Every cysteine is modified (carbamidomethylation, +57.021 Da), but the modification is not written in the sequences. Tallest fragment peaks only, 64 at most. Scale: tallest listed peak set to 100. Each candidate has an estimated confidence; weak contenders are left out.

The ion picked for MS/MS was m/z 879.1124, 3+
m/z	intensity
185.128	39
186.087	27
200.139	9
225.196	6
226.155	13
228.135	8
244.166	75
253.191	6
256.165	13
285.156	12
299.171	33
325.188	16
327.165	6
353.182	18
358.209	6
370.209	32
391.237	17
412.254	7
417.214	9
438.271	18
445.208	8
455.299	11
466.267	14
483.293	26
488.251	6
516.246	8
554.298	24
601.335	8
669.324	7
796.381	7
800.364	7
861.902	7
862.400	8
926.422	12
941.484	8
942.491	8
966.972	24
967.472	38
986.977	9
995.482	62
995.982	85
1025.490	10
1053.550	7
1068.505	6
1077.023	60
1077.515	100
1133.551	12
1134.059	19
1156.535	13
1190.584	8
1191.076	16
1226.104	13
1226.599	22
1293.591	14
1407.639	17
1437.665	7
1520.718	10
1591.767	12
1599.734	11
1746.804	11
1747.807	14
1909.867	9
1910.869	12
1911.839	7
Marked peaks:
185.128 b2
186.087 AN internal
200.139 NL-CO internal
226.155 y2-H2O
228.135 NL internal
244.166 y2
256.165 b3
299.171 IAN internal
353.182 b4-NH3
370.209 b4
391.237 y3
412.254 IANL internal
455.299 a5
466.267 b5-NH3
483.293 b5
554.298 y4
669.324 y5
796.381 y13 2+
861.902 y14 2+
862.400 y14 2+ isotope
926.422 y7
966.972 y16 2+
967.472 y16 2+ isotope
986.977 y17-NH3 2+
995.482 y17 2+
995.982 y17 2+ isotope
1025.490 y8
1068.505 y18-NH3 2+
1077.023 y18 2+
1133.551 y19 2+
1134.059 y19 2+ isotope
1156.535 y9
1190.584 y20 2+
1191.076 y20 2+ isotope
1226.104 y21 2+
1226.599 y21 2+ isotope
1293.591 y10
1407.639 y11
1520.718 y12
1591.767 y13
Top hit: AIANLYGPLMALNHMVQ[Deamidated]QDYFPK
Match confidence: 60%
Runners-up: AIANLYGPLMALNHMVQQ[Deamidated]DYFPK (35%)
The fragments leave the site open.
Species: Homo sapiens

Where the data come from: Sample species: Homo sapiens. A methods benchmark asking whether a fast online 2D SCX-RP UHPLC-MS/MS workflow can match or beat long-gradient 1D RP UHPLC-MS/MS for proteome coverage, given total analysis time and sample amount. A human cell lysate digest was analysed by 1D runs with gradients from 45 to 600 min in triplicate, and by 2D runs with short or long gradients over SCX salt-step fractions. Conditions of this sample: run type: fraction series; material: cell lysate tryptic digest; method: 2D SCX-RP UHPLC-MS/MS, long gradients; fraction: SCX 100 mM salt step. The protein sample was treated with trypsin for digestion. Ion dissociation was performed by HCD.